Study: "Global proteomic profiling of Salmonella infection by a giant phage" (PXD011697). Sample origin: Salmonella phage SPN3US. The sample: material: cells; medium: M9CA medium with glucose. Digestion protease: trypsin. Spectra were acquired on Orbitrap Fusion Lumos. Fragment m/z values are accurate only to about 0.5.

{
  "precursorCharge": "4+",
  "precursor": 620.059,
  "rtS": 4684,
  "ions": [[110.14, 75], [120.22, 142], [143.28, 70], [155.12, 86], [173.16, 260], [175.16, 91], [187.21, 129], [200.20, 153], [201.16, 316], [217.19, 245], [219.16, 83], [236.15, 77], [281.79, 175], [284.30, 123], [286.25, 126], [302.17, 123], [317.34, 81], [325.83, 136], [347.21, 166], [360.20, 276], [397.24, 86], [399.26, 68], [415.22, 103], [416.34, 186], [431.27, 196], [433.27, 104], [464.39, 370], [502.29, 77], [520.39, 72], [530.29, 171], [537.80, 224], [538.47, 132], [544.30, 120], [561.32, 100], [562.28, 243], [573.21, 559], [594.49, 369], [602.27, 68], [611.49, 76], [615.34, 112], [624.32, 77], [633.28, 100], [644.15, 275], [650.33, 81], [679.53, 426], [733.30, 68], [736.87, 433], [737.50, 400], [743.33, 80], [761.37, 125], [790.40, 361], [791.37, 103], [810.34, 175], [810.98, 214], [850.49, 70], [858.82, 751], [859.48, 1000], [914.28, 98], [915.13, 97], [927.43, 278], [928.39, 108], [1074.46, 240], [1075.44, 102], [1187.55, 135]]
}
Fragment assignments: y1+ +R (175.16), y3+ +KL (416.34), y7+ (790.40), y8+ +H (927.43), y8++ (464.39), y9+ +F (1074.46), y9++ (537.80), y10+ +I (1187.55), y10++ (594.49), y11++ +V (644.15), y12++ +A (679.53), y13++ +D (736.87), y14++ +F (810.34), y15++ +P (858.82), y15+++ (573.21), b2+ +AE (201.16), b3+ +T (302.17), b4+ +L (415.22), b5+ +M(+15.99) (562.28), b5++ (281.79), b6+ +A (633.28), b6++ (317.34), b7+ +Q (761.37), y3-NH3+ (399.26), b4-H2O+ (397.24), b5-H2O+ (544.30), b6-H2O+ (615.34), b7-H2O+ (743.33), a2+ (173.16), H immonium (110.14), F immonium (120.22), y7+ M+1 (791.37), y8+ M+1 (928.39), y9+ M+1 (1075.44)
Best candidate: AETLM(+15.99)AQPFDAVIFHGDSDKLR - 0.99
Formula: C109H169N29O35S; Bond coverage: 16 of 21; Neutral mass: 2476.207 Da; Residues whose order the peaks leave open: A1-E2, G16-D19, K20-L21